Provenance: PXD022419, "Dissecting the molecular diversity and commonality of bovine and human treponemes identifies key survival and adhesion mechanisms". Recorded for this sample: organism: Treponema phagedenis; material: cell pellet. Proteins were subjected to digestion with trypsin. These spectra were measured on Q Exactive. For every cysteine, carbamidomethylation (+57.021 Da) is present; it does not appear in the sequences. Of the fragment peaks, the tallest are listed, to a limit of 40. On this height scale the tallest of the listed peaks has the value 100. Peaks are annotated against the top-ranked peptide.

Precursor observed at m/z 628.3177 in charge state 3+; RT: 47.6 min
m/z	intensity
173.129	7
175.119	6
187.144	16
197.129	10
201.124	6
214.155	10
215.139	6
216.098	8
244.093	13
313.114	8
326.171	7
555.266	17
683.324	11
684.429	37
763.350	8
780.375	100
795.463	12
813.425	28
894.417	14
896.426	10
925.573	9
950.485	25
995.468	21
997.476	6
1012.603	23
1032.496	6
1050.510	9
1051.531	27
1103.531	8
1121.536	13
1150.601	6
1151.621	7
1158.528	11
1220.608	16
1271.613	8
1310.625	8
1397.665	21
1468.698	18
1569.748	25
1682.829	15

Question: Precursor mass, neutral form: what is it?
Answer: 1881.931 Da, i.e. (m/z − 1.00728) × 3.

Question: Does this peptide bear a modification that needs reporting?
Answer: The answer is no.

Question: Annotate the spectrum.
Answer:
175.12	y1
813.43	y7
950.49	y8
1051.53	y9
1150.60	y10
1310.63	y11
1397.67	y12
1468.70	y13
1569.75	y14
1682.83	y15
201.12	b2
173.13	a2

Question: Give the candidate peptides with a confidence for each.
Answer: VTLTASCVTHGATVFYR (strong)
Likely interfering peptide: QITLEGMGHTAVLYTNPQNHER, charge 4, m/z 628.06; its peaks: y4 555.27, y5 683.32, y6 780.38, y7 894.42, y8 995.47, y9 1158.53, y10 1271.61